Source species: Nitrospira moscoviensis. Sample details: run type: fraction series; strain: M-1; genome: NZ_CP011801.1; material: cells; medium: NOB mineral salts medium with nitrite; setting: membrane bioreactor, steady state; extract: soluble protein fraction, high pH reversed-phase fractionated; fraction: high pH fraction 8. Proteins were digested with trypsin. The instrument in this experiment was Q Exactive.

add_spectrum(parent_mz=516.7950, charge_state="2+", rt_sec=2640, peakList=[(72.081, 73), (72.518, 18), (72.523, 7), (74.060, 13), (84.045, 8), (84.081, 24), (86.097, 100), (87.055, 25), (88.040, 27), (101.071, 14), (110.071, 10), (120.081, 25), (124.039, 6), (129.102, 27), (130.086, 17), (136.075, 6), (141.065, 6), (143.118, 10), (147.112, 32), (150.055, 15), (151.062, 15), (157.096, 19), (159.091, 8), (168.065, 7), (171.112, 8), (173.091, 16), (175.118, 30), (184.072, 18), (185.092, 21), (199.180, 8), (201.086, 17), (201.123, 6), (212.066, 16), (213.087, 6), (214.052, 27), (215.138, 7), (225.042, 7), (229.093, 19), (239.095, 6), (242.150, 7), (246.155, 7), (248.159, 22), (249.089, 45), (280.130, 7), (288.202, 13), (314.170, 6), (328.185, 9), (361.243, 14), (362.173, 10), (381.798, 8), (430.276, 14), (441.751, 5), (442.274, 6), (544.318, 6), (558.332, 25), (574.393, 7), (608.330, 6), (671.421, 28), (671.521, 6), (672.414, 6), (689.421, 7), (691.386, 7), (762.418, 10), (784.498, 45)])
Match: TM(ox)LLQAIAR
Match confidence: secure
Also possible: nothing close
Calculated monoisotopic mass: 1031.5798 Da
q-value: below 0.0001
Protein's organism: Nitrospira moscoviensis
Precursor neutral mass: 1031.575 Da
Order not fixed by the main ion series: T1-M2, A6-I7
Fragment annotation:
74.060  a1
84.045  imm Q-NH3
86.097  imm L/I
101.071  imm Q
175.118  y1
185.092  b2-CH4SO
246.155  y2
249.089  b2
362.173  b3
430.276  y4
558.332  y5
671.421  y6
784.498  y7